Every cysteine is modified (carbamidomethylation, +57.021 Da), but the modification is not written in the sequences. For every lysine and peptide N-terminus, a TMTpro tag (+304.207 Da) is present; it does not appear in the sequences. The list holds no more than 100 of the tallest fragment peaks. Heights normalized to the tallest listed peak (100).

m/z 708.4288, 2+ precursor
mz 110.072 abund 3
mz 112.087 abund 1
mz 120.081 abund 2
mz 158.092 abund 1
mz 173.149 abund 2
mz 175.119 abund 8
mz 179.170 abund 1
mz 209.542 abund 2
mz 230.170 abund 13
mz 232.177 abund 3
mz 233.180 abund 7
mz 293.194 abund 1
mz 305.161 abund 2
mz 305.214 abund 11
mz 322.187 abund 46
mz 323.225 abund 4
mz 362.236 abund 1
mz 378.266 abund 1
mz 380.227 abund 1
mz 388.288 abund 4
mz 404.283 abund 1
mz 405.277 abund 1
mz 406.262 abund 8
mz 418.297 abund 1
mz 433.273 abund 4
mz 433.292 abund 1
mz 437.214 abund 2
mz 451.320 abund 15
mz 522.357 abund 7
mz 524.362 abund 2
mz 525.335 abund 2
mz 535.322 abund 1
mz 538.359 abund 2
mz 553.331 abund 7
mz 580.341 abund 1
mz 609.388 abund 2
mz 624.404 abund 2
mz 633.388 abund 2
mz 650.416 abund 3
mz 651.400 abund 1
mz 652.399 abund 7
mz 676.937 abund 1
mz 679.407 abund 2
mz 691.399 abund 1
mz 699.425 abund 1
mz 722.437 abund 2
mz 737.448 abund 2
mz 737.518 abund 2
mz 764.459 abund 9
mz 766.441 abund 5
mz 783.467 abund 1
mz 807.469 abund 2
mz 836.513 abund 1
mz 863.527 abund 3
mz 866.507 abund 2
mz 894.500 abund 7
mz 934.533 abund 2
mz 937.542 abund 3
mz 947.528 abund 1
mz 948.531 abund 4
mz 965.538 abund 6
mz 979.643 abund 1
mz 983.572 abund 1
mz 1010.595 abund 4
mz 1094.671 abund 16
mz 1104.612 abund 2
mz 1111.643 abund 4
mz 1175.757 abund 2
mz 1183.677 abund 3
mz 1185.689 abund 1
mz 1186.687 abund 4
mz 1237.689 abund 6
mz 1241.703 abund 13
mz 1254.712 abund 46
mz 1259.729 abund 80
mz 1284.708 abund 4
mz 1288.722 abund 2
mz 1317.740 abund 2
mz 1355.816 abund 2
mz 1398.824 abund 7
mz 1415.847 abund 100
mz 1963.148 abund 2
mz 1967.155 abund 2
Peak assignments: precursor at 1415.847, y1 at 451.320, tag ion at 305.214, y4 at 764.459, b1 at 406.262, y2 at 522.357, b5 at 894.500, b2 at 553.331, b3 at 652.399, b6 at 965.538, b4 at 766.441, y6 at 1010.595, a6 at 937.542, y5 at 863.527, y3 at 650.416, immonium F at 120.081, a3 at 624.404, y3-NH3 at 633.388, a2 at 525.335, a5 at 866.507, a1 at 378.266, b2-H2O at 535.322, precursor-H2O^2 at 699.425, b6-H2O at 947.528
Proposed peptide: TFVNQAK (confidence 99%)
Modifications: only the fixed ones
Elemental formula: C52[13C]14H108N12[15N]4O17
Monoisotopic mass: 1414.8429 Da
Precursor error: +0.1 ppm
Explained intensity: 38%
Cleavages seen: 6 of 6
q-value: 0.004
Organism: Python bivittatus

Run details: Derived from Python bivittatus. Sample details: material: heart ventricle tissue; mixed: pooled feeding timepoints (TMT multiplex). Digestion: trypsin. Data were collected on Q Exactive HF-X. Peaks come from MaxQuant's processed lists, in which most multiply charged fragments are given as 1+.